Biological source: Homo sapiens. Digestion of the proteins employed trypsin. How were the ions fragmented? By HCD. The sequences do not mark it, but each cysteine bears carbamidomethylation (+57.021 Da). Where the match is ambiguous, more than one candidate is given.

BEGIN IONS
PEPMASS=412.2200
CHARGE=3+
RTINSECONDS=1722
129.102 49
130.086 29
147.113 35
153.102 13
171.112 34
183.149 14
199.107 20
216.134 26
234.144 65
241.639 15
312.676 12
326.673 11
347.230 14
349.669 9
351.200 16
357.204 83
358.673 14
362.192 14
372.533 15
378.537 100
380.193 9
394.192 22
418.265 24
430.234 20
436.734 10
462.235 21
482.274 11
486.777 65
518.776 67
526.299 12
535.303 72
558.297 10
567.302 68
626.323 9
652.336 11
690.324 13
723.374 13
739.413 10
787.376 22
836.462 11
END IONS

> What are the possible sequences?
TPIRDSM(ox)ALSK
Certainty: confident, 99%

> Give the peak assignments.
147.113 y1 +K | 234.144 y2 +S | 347.230 y3 +L | 418.265 y4 +A | 652.336 y6 +SM(ox) | 326.673 y6^2 | 462.235 y8^2 +RD | 518.776 y9^2 +I | 567.302 y10^2 +P | 378.537 y10^3 | 199.107 b2 +TP | 129.102 y1-18 | 130.086 y1-17 | 216.134 y2-18 | 430.234 y8-64^2 | 486.777 y9-64^2 | 535.303 y10-64^2 | 558.297 y10-18^2 | 171.112 a2 | 482.274 int PIRD